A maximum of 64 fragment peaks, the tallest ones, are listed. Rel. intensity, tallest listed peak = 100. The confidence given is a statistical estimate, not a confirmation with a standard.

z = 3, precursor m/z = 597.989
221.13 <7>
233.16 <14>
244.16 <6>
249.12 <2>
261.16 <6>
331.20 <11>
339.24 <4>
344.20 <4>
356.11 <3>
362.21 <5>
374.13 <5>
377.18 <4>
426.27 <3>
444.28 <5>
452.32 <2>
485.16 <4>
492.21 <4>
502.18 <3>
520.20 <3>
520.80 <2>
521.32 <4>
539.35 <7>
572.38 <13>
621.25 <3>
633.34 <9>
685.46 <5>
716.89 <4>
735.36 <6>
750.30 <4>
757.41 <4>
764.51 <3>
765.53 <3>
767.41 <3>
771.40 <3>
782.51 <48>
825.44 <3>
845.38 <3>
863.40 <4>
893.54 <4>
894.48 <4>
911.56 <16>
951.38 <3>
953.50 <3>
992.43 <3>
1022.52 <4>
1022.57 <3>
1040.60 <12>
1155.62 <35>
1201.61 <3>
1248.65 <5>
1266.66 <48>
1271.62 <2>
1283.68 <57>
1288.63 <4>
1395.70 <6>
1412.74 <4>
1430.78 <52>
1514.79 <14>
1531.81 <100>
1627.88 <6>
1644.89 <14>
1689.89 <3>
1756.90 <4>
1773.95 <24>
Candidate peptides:
1. FLTFQDEEPIKLSPK 0.99
Chemical formula: C84H130N18O25; Cleavages seen: 13 of 14; Protein match: DNA-binding response regulator, OmpR family, contains REC and winged-helix (WHTH) domain (SAMN05444388_104116, A0A1M5MBT7); Position in protein: 150-164; Measured neutral mass: 1790.945 Da; Residues whose order the peaks leave open: P14-K15
What each peak is:
221.13 <7> [int. TF-CO]
233.16 <14> [a2]
244.16 <6> [y2]
249.12 <2> [int. TF]
261.16 <6> [b2]
331.20 <11> [y3]
339.24 <4> [int. PIK]
344.20 <4> [b3-H2O]
356.11 <3> [unknown]
362.21 <5> [b3]
374.13 <5> [unknown]
377.18 <4> [int. TFQ]
426.27 <3> [y4-H2O]
444.28 <5> [y4]
452.32 <2> [int. PIKL]
485.16 <4> [unknown]
492.21 <4> [int. TFQD]
502.18 <3> [int. QDEE]
520.20 <3> [int. FQDE]
520.80 <2> [y9++]
521.32 <4> [unknown]
539.35 <7> [int. PIKLS]
572.38 <13> [y5]
621.25 <3> [unknown]
633.34 <9> [y11-H2O++]
685.46 <5> [y6]
716.89 <4> [unknown]
735.36 <6> [unknown]
750.30 <4> [unknown]
757.41 <4> [y13-H2O++]
764.51 <3> [y7-H2O]
765.53 <3> [unknown]
767.41 <3> [unknown]
771.40 <3> [unknown]
782.51 <48> [y7]
825.44 <3> [unknown]
845.38 <3> [unknown]
863.40 <4> [b7-H2O]
893.54 <4> [y8-H2O]
894.48 <4> [unknown]
911.56 <16> [y8]
951.38 <3> [unknown]
953.50 <3> [unknown]
992.43 <3> [b8-H2O]
1022.52 <4> [unknown]
1022.57 <3> [unknown]
1040.60 <12> [y9]
1155.62 <35> [y10]
1201.61 <3> [unknown]
1248.65 <5> [unknown]
1266.66 <48> [y11-NH3]
1271.62 <2> [unknown]
1283.68 <57> [y11]
1288.63 <4> [unknown]
1395.70 <6> [unknown]
1412.74 <4> [y12-H2O]
1430.78 <52> [unknown]
1514.79 <14> [y13-NH3]
1531.81 <100> [y13]
1627.88 <6> [unknown]
1644.89 <14> [y14]
1689.89 <3> [unknown]
1756.90 <4> [unknown]
1773.95 <24> [unknown]

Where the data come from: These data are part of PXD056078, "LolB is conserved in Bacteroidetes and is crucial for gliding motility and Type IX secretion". The specimen is from Flavobacterium johnsoniae. Proteins were digested with trypsin. MS instrument: timsTOF Pro.